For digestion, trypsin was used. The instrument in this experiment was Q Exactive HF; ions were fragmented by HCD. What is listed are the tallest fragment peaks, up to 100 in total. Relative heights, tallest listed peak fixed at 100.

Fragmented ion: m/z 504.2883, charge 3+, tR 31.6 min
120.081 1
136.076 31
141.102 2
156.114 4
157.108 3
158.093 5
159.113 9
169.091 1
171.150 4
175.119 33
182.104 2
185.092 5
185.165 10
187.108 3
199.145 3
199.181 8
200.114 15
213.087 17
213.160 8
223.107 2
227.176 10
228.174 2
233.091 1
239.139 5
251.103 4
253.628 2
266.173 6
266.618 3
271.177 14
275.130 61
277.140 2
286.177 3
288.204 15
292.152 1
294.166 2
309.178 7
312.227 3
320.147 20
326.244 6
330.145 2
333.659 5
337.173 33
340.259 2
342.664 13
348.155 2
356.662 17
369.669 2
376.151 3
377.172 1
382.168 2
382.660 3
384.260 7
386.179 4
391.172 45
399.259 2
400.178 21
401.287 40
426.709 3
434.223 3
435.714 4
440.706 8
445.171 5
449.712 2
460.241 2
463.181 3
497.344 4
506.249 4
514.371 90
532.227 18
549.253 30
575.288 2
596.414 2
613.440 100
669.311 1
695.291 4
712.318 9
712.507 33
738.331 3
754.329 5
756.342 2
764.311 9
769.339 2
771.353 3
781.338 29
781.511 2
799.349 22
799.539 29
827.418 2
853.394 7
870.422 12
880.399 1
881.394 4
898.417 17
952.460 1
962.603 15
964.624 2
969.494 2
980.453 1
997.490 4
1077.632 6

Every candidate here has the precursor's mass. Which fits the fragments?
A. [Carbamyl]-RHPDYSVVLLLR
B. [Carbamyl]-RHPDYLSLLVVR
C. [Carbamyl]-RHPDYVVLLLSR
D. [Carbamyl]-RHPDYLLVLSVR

[Carbamyl]-RHPDYSVVLLLR, listed as A.

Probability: 90%
Fragment ions:
136.076,imm(Y)
157.108,y1-H2O
158.093,y1-NH3
159.113,internal-SV-CO
169.091,b2^2+
171.150,internal-VV-CO
175.119,y1
185.092,internal-PD-CO
185.165,internal-VL-CO
187.108,internal-SV
199.145,internal-VV
199.181,internal-LL-CO
200.114,b1
213.087,internal-PD
213.160,internal-VL
223.107,internal-YS-CO
227.176,internal-LL
233.091,internal-YS-H2O
251.103,internal-YS
266.618,b4-NH3^2+
271.177,y2-NH3
275.130,b4^2+
286.177,internal-SVV
288.204,y2
309.178,a2
312.227,internal-VVL
320.147,b2-NH3
326.244,internal-VLL
337.173,b2
340.259,internal-LLL
356.662,b5^2+
376.151,internal-PDY
384.260,y3-NH3
391.172,b6-H2O^2+
399.259,internal-SVVL
400.178,b6^2+
401.287,y3
434.223,b3
440.706,b7-H2O^2+
449.712,b7^2+
463.181,internal-PDYS
497.344,y4-NH3
514.371,y4
532.227,b4-NH3
549.253,b4
596.414,y5-NH3
613.440,y5
695.291,b5-NH3
712.318,b5
712.507,y6
771.353,a6
781.338,b6-H2O
799.349,b6
799.539,y7
870.422,a7
880.399,b7-H2O
881.394,b7-NH3
898.417,b7
962.603,y8
969.494,a8
980.453,b8-NH3
997.490,b8
1077.632,y9